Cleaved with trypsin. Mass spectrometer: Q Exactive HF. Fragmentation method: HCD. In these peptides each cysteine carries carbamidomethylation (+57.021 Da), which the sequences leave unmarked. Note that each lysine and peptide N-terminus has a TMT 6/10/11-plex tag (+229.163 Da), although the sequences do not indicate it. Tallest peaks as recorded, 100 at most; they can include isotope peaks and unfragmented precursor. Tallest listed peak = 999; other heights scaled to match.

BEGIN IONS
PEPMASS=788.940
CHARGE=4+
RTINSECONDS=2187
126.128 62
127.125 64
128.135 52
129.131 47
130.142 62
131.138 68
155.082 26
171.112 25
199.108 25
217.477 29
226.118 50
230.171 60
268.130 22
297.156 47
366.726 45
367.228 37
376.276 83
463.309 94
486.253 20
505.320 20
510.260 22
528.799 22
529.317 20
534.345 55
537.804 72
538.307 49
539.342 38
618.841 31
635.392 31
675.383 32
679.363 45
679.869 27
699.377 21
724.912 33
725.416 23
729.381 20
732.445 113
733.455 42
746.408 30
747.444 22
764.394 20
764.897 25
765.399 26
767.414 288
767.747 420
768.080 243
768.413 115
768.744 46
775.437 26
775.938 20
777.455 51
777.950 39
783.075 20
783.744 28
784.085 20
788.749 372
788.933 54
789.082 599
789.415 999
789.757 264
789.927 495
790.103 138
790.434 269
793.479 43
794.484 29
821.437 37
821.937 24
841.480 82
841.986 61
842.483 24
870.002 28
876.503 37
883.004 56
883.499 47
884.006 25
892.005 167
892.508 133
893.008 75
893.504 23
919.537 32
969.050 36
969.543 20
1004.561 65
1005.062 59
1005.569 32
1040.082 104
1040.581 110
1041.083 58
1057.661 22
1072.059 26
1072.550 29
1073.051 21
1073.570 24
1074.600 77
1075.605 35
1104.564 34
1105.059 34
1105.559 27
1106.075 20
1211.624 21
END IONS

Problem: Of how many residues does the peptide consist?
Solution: A total of 26 residues.

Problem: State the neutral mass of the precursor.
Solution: That works out to 3151.731 Da: (m/z − 1.00728) × 4.

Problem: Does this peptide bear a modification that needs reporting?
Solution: No, there is none to report.

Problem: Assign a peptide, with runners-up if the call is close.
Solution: ELVKEPLGNDGATPGAAPTSGPTASK - 99%

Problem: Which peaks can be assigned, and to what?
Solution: 126.13: reporter, 127.13: reporter, 128.14: reporter, 129.13: reporter, 130.14: reporter, 131.14: reporter, 155.08: int. PG, 171.11: int. LG, 199.11: int. TP, 226.12: int. PGA, 230.17: tag ion, 297.16: int. PGAA, 366.73: y5^2+, 367.23: y5^2+ isotope, 376.28: y1, 463.31: y2, 528.80: y9-H2O^2+, 534.35: y3, 537.80: y9^2+, 538.31: y9^2+ isotope, 635.39: y4, 732.45: y5, 733.46: y5 isotope, 777.46: b10^2+, 777.95: b10^2+ isotope, 841.48: b12^2+, 841.99: b12^2+ isotope, 842.48: b12^2+ 2nd isotope, 876.50: y7, 883.00: b13-H2O^2+, 883.50: b13-H2O^2+ isotope, 884.01: b13-H2O^2+ 2nd isotope, 892.01: b13^2+, 892.51: b13^2+ isotope, 893.01: b13^2+ 2nd isotope, 893.50: b13^2+ 3rd isotope, 969.05: b15^2+, 969.54: b15^2+ isotope, 1004.56: b16^2+, 1005.06: b16^2+ isotope, 1005.57: b16^2+ 2nd isotope, 1040.08: b17^2+, 1040.58: b17^2+ isotope, 1041.08: b17^2+ 2nd isotope, 1057.66: b5, 1074.60: y9, 1075.61: y9 isotope, 1104.56: y22-NH3^2+, 1105.06: y22-NH3^2+ isotope, 1105.56: y22-NH3^2+ 2nd isotope

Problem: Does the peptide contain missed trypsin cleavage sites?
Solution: The number of missed sites is 1: after K4.

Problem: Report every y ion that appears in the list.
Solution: y1, y2, y3, y4, y5, y7 and y9.